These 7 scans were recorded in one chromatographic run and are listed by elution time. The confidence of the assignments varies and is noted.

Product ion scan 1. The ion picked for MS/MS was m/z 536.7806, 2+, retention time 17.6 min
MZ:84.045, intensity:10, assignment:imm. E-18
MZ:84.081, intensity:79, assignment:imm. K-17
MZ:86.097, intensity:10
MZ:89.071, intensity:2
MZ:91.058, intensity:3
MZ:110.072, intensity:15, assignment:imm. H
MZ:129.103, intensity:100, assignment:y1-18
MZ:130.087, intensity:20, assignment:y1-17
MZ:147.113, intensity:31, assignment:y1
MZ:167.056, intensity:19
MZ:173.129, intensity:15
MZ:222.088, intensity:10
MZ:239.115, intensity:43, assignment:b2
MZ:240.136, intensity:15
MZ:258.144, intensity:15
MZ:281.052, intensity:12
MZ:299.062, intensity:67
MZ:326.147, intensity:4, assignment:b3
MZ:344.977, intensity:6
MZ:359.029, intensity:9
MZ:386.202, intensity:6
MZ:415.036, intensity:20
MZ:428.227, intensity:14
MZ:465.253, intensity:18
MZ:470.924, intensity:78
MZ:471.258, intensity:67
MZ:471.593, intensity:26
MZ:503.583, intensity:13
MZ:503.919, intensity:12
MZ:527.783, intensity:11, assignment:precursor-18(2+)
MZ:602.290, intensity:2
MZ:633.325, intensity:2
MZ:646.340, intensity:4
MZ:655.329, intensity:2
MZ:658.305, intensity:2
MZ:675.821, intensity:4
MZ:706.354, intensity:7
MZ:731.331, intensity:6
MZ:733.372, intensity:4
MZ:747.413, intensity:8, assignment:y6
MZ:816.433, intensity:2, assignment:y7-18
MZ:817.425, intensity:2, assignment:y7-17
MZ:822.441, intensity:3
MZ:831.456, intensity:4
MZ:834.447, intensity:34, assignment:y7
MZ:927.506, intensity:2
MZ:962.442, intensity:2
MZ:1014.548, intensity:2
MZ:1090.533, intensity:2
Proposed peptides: {"THSAERPFK": "very likely"}
Looks chimeric with: KQMEKDNSELEQK, charge 3, m/z 536.26; its peaks: y5 at 646.340; y6 at 733.372; y8 at 962.442; y9 at 1090.533

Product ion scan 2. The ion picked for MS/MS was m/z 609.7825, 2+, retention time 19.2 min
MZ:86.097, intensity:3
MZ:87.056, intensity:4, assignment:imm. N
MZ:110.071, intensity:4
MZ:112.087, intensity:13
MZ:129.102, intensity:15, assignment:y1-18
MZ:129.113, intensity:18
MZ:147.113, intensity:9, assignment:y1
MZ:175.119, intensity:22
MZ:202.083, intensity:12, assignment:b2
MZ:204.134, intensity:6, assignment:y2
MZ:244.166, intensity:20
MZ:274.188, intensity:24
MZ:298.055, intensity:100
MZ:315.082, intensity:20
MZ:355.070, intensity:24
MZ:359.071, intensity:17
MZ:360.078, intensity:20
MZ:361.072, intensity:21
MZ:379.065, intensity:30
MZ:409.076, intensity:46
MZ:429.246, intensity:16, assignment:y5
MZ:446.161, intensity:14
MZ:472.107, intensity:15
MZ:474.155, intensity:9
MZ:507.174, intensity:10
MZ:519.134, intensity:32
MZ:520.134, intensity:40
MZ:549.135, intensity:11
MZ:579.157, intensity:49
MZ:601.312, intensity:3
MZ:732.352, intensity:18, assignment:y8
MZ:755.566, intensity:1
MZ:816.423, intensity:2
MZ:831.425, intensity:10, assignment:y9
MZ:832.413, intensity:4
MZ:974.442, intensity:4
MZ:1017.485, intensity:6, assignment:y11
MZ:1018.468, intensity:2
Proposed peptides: {"SNGEVSESPGAGK": "very likely"}

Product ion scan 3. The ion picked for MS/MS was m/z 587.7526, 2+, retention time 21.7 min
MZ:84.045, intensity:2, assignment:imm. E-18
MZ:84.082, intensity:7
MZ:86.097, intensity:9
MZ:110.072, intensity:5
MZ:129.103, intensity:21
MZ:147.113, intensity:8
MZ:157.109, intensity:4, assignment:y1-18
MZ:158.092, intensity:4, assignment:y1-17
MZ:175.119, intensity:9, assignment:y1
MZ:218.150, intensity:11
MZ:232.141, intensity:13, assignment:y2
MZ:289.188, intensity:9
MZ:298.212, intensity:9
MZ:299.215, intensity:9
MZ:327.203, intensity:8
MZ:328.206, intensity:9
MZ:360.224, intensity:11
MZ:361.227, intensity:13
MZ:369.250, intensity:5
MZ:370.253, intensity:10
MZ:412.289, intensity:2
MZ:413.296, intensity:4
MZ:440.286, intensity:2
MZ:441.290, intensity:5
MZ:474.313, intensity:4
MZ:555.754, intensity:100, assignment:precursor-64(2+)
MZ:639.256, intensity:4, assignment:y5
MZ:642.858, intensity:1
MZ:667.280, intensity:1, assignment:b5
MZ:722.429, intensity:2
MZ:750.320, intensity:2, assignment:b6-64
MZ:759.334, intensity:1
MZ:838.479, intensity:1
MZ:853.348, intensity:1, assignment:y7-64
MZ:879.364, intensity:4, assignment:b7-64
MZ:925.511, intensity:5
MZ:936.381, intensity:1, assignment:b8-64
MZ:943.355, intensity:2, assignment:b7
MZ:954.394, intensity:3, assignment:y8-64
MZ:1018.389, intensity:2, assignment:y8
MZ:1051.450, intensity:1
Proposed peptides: {"RTYDMM(+15.99)EGR": "likely", "RTYDM(+15.99)MEGR": "long shot"}
The peaks do not settle the modification site.

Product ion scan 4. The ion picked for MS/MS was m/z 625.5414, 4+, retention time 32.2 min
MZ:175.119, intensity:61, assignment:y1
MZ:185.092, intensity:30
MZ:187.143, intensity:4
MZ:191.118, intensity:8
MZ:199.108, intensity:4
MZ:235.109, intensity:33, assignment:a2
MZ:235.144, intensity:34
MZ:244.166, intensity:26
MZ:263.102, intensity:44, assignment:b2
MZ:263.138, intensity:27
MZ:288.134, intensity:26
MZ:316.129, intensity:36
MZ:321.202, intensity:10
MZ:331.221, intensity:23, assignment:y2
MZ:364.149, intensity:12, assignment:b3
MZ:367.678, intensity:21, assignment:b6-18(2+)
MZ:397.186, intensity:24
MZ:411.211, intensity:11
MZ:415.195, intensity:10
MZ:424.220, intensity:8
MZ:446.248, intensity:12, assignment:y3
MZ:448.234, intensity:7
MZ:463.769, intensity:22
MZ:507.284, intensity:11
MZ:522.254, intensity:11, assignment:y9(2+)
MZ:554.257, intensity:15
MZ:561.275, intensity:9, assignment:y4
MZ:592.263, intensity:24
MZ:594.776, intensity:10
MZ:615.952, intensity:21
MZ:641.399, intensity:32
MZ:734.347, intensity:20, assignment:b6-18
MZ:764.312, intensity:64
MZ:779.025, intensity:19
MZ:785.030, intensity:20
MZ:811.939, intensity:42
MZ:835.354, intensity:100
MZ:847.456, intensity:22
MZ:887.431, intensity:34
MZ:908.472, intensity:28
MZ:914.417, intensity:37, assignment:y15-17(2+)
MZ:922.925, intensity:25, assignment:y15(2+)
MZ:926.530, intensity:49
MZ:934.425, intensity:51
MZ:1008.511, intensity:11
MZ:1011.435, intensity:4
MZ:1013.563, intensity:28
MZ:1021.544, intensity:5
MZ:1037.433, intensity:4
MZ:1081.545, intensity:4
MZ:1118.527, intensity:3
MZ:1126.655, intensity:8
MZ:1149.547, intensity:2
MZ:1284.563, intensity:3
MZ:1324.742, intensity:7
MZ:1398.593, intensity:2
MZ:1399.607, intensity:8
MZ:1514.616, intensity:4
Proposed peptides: {"FDTYKPHQEYFPGRGDDDRR": "very likely"}

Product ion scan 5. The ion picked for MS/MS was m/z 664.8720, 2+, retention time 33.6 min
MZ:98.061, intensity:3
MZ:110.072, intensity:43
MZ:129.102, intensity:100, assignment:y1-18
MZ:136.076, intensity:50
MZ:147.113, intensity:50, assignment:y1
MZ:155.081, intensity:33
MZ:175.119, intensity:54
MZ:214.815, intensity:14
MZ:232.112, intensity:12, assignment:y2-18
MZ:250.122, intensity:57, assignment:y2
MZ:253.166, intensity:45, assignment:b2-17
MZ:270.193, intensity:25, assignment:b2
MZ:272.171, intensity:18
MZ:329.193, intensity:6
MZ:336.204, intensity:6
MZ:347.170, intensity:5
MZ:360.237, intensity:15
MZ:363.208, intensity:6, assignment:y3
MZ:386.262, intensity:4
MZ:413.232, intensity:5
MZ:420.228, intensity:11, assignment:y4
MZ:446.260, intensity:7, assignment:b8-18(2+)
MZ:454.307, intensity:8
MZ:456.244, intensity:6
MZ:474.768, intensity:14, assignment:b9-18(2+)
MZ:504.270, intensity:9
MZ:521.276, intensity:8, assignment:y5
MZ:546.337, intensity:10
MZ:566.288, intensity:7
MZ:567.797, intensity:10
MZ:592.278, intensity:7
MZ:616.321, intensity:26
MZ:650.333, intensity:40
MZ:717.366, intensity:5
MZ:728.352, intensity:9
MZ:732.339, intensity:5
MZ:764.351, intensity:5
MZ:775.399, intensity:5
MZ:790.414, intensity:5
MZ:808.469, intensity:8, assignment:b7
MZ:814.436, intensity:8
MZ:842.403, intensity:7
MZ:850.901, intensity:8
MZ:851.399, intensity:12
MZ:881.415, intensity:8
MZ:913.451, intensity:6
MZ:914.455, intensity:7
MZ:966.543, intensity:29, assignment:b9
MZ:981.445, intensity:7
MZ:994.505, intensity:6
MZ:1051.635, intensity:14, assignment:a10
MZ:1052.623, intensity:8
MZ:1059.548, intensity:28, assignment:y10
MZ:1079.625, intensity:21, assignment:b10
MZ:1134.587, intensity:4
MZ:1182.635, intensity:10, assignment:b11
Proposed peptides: {"IRPIAEQTGICK": "near certain"}

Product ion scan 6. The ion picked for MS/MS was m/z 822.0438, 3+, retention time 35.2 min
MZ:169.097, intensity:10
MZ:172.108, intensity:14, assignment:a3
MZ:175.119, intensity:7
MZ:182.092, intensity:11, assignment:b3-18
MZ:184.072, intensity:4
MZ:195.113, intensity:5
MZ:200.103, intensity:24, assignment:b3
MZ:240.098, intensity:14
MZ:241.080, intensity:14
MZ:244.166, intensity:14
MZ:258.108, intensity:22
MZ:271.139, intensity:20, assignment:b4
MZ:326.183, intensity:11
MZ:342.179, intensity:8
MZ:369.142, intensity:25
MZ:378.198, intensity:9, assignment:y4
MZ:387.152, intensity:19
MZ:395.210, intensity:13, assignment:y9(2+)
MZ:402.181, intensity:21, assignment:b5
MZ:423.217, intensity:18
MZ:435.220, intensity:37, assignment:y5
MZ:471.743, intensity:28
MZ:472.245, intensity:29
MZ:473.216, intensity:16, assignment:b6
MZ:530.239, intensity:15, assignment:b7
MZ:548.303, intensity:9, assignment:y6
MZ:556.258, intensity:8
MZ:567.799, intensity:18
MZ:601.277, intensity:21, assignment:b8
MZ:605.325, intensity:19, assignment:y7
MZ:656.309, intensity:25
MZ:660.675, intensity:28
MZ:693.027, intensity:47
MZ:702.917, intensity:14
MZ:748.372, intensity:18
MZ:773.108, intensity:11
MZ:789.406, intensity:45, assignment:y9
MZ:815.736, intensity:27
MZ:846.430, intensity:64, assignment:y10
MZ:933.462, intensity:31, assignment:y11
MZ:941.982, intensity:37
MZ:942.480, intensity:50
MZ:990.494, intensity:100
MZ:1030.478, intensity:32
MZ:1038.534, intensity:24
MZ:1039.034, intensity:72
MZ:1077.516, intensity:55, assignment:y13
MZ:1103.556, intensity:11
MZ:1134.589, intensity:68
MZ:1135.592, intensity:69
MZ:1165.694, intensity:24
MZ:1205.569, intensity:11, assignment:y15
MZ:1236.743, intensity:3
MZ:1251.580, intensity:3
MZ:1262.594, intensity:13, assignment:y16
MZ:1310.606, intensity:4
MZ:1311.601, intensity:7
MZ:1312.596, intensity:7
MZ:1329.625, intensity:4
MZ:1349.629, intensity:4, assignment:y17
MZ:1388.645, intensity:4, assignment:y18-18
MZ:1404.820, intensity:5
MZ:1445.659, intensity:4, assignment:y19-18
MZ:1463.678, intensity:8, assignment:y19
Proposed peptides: {"AAGAMAGAAGGSGAGGSGGASGSGPSGLGSGSK": "near certain"}

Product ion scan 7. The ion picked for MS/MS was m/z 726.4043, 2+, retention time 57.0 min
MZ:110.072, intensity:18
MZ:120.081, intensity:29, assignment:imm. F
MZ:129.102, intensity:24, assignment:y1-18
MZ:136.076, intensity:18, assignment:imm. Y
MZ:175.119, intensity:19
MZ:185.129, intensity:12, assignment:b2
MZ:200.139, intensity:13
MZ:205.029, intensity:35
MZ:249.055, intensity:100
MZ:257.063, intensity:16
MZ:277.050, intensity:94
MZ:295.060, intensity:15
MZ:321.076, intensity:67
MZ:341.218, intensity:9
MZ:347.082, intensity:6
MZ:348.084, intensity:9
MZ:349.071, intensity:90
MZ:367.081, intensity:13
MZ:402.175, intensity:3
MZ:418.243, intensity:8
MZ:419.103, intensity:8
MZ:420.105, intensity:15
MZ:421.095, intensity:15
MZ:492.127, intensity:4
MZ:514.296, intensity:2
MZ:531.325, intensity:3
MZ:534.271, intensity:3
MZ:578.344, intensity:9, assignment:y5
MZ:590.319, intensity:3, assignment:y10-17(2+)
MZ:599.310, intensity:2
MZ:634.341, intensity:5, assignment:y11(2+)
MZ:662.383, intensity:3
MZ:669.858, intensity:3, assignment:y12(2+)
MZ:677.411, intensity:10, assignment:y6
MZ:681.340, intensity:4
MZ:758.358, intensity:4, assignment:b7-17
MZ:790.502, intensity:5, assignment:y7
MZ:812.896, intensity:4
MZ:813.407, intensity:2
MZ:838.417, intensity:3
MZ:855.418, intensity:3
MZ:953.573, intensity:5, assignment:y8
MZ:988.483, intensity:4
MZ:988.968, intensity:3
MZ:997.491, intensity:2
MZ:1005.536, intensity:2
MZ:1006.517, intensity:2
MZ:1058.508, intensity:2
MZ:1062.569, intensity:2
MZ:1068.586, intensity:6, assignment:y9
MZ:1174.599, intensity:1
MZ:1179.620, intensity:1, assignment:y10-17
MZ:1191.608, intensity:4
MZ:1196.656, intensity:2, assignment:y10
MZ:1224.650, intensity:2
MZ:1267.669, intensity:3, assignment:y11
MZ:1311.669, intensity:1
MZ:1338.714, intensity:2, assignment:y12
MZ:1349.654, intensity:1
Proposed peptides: {"IAAQDYIVGAFRK": "near certain"}

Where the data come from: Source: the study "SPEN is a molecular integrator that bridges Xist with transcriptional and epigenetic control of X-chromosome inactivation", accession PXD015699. Sample: Mus musculus. Recorded for this sample: material: nuclear extract; extract: GFP-trap immunoprecipitate. Digestion protease: trypsin. Data were collected with HCD fragmentation on Q Exactive HF-X.